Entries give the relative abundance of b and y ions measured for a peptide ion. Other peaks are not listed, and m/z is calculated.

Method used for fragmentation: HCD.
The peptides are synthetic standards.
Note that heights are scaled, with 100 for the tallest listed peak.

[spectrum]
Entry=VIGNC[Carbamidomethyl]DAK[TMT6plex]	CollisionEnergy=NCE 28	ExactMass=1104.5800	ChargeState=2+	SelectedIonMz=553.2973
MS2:
213.160 39 <b2>
270.181 7 <b3>
361.689 43 <y4(2+)>
376.276 46 <y1>
384.224 14 <b4>
418.710 22 <y5(2+)>
447.221 41 <y6(2+)>
447.313 45 <y2>
503.763 52 <y7(2+)>
562.340 62 <y3>
659.282 3 <b6>
722.370 42 <y4>
730.319 4 <b7>
836.413 11 <y5>
893.435 100 <y6>

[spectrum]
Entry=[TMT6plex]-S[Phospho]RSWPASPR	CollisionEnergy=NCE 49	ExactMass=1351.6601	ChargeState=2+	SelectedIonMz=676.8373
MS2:
175.119 98 <y1>
264.150 6 <y5(2+)>
272.172 68 <y2>
357.190 2 <y6(2+)>
359.204 19 <y3>
430.241 15 <y4>
527.294 100 <y5>
713.373 22 <y6>
800.405 22 <y7>
923.434 6 <b5>

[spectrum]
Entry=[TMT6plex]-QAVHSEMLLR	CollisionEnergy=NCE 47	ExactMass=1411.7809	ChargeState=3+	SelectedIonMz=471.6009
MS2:
175.119 46 <y1>
288.203 6 <y2>
333.200 8 <b4(2+)>
358.229 100 <b1>
376.716 4 <b5(2+)>
429.266 100 <b2>
441.238 4 <b6(2+)>
528.334 40 <b3>
532.328 10 <y4>
661.370 4 <y5>
748.402 14 <y6>

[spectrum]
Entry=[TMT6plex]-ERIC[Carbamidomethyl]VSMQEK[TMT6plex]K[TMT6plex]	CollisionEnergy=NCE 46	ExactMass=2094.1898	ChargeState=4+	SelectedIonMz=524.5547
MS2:
258.161 49 <b2(2+)>
288.197 4 <y3(3+)>
314.703 5 <b3(2+)>
359.213 35 <b1>
367.270 15 <y2(2+)>
376.276 100 <y1>
394.718 24 <b4(2+)>
431.792 14 <y3(2+)>
444.252 12 <b5(2+)>
487.768 34 <b6(2+)>
495.821 30 <y4(2+)>
515.314 15 <b2>
553.288 4 <b7(2+)>
561.341 21 <y5(2+)>
604.857 48 <y6(2+)>
617.318 26 <b8(2+)>
628.398 14 <b3>
654.391 13 <y7(2+)>
681.839 21 <b9(2+)>
733.534 5 <y2>
734.407 9 <y8(2+)>
788.429 7 <b4>
887.497 7 <b5>
974.529 13 <b6>
1105.570 14 <b7>
1233.628 10 <b8>
1362.671 9 <b9>

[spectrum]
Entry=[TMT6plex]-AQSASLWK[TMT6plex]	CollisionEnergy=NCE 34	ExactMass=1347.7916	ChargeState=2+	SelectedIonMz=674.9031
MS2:
301.207 83 <b1>
376.276 100 <y1>
429.266 62 <b2>
516.298 40 <b3>
562.355 86 <y2>
587.335 50 <b4>
762.471 55 <y4>
787.451 79 <b6>
833.508 33 <y5>
920.540 57 <y6>
973.530 40 <b7>
1048.599 50 <y7>

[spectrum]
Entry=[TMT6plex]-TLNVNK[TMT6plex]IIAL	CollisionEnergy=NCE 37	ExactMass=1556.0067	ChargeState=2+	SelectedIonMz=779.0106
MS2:
331.218 22 <b1>
444.302 16 <b2>
558.345 23 <b3>
564.861 72 <b6(2+)>
621.403 100 <b7(2+)>
657.413 20 <b4>
677.945 86 <b8(2+)>
713.463 43 <b9(2+)>
771.456 16 <b5>
786.565 8 <y5>
900.608 15 <y6>
999.676 8 <y7>
1113.719 15 <y8>
1226.803 10 <y9>
1241.798 4 <b7>

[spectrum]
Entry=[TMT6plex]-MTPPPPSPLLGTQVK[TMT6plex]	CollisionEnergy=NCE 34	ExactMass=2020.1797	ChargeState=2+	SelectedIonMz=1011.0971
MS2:
361.211 32 <b1>
376.276 17 <y1>
462.258 68 <b2>
475.344 6 <y2>
559.311 4 <b3>
603.403 5 <y3>
656.364 3 <b4>
683.419 51 <y11(2+)>
704.450 4 <y4>
731.945 41 <y12(2+)>
761.472 13 <y5>
780.472 100 <y13(2+)>
830.995 4 <y14(2+)>
874.556 6 <y6>
937.501 4 <b7>
1084.693 13 <y8>
1147.638 3 <b9>
1171.725 4 <y9>
1268.778 9 <y10>
1365.830 32 <y11>
1462.883 22 <y12>
1559.936 29 <y13>
1660.984 3 <y14>

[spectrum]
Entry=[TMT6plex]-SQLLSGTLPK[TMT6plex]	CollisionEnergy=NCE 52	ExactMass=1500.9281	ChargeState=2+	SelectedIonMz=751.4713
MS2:
317.202 87 <b1>
376.276 24 <y1>
416.260 2 <y6(2+)>
445.261 100 <b2>
473.328 43 <y2>
529.345 1 <y8(2+)>
558.345 33 <b3>
586.413 2 <y3>
671.429 11 <b4>
758.461 6 <b5>
815.482 5 <b6>
916.530 1 <b7>